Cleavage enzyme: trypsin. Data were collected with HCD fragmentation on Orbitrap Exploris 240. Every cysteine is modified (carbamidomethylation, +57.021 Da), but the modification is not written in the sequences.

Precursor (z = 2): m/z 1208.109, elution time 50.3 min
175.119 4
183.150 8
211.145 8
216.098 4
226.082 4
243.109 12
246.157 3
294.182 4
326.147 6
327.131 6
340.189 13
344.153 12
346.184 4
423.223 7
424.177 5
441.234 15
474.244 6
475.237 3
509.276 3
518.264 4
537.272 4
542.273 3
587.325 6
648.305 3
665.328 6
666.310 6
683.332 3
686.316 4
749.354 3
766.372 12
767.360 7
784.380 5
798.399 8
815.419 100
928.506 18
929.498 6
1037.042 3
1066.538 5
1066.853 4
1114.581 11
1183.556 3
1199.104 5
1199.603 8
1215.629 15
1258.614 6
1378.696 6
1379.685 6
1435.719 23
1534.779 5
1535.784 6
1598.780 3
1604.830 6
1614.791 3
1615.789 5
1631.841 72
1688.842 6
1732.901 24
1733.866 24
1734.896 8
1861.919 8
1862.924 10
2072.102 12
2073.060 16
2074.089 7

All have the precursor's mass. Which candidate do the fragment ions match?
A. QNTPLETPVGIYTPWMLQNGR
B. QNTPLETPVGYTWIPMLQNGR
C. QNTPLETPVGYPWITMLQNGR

Option B, QNTPLETPVGYTWIPMLQNGR. Compare the matched b and y ions: 15 for A, 18 for B and 16 for C.

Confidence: very high
Peak assignments:
y1	175.119
internal PL-CO	183.150
internal PL	211.145
internal NT	216.098
b2-NH3	226.082
b2	243.109
b3-H2O	326.147
b3-NH3	327.131
internal PLE	340.189
b3	344.153
y3	346.184
b4-NH3	424.177
internal TPLE	441.234
y4	474.244
internal PVGYT	518.264
b5-NH3	537.272
y5	587.325
b6-H2O	665.328
b6-NH3	666.310
b6	683.332
b7-H2O	766.372
b7-NH3	767.360
b7	784.380
y7-NH3	798.399
y7	815.419
y8	928.506
y9	1114.581
b11-NH3	1183.556
parent-H2O^2+	1199.104
parent-NH3^2+	1199.603
y10	1215.629
y11	1378.696
y12	1435.719
y13	1534.779
y13 isotope	1535.784
y14-NH3	1614.791
y14-NH3 isotope	1615.789
y14	1631.841
y15	1732.901
y16	1861.919
y16 isotope	1862.924